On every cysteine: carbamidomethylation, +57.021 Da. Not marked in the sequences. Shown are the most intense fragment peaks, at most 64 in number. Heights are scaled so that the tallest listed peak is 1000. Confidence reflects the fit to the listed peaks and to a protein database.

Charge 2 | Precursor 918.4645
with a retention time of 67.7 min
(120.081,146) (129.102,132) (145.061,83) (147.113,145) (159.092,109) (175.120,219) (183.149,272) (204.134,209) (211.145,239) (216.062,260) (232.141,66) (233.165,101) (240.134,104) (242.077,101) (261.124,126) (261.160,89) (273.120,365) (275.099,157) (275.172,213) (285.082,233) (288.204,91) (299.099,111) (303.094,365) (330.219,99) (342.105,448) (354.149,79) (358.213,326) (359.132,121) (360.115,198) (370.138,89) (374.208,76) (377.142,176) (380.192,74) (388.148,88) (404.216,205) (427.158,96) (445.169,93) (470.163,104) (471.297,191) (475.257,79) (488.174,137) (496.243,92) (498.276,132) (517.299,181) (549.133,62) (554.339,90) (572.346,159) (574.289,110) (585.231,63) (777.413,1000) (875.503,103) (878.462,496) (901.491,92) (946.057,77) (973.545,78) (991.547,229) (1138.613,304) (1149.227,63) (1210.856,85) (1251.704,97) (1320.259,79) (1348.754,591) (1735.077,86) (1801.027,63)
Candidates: {"(+43.01)-GDSGQPLFLTPYIEAGK": "99%"}
Molecular formula: C83H126N20O27
Calculated monoisotopic mass: 1834.9101 Da
Source protein: Probable serine carboxypeptidase CPVL (CPVL, Q9H3G5)
Protein positions: 37-53
Identified fragments:
(120.081,146)[Imm-F] (129.102,132)[y1-H2O] (145.061,83)[int(SG)] (147.113,145)[y1] (159.092,109)[n/a] (175.120,219)[n/a] (183.149,272)[int(PL-CO)] (204.134,209)[y2] (211.145,239)[int(PL)] (216.062,260)[b2] (232.141,66)[n/a] (233.165,101)[int(LF-CO)] (240.134,104)[n/a] (242.077,101)[n/a] (261.124,126)[int(PY)] (261.160,89)[int(LF)] (273.120,365)[int(SGQ)] (275.099,157)[a3] (275.172,213)[y3] (285.082,233)[b3-H2O] (288.204,91)[n/a] (299.099,111)[n/a] (303.094,365)[b3] (330.219,99)[n/a] (342.105,448)[b4-H2O] (354.149,79)[n/a] (358.213,326)[int(PLF)] (359.132,121)[n/a] (360.115,198)[b4] (370.138,89)[n/a] (374.208,76)[int(PYI)] (377.142,176)[n/a] (380.192,74)[n/a] (388.148,88)[int(DSGQ)] (404.216,205)[y4] (427.158,96)[n/a] (445.169,93)[n/a] (470.163,104)[b5-H2O] (471.297,191)[int(PLFL)] (475.257,79)[int(LTPY)] (488.174,137)[b5] (496.243,92)[n/a] (498.276,132)[n/a] (517.299,181)[y5] (549.133,62)[n/a] (554.339,90)[n/a] (572.346,159)[int(PLFLT)] (574.289,110)[int(PYIEA)] (585.231,63)[b6] (777.413,1000)[y7] (875.503,103)[n/a] (878.462,496)[y8] (901.491,92)[n/a] (946.057,77)[n/a] (973.545,78)[y9-H2O] (991.547,229)[y9] (1138.613,304)[y10] (1149.227,63)[n/a] (1210.856,85)[n/a] (1251.704,97)[y11] (1320.259,79)[n/a] (1348.754,591)[y12] (1735.077,86)[n/a] (1801.027,63)[n/a]

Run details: Organism(s): Homo sapiens. Conditions of this sample: clinical group: histologically normal; time: adult; material: monocytes; extract: basic reversed-phase peptide fractionation; method: basic reversed-phase fractionation, LTQ Orbitrap Elite; fraction: 23. For digestion, trypsin was used. The experiment used HCD for fragmentation.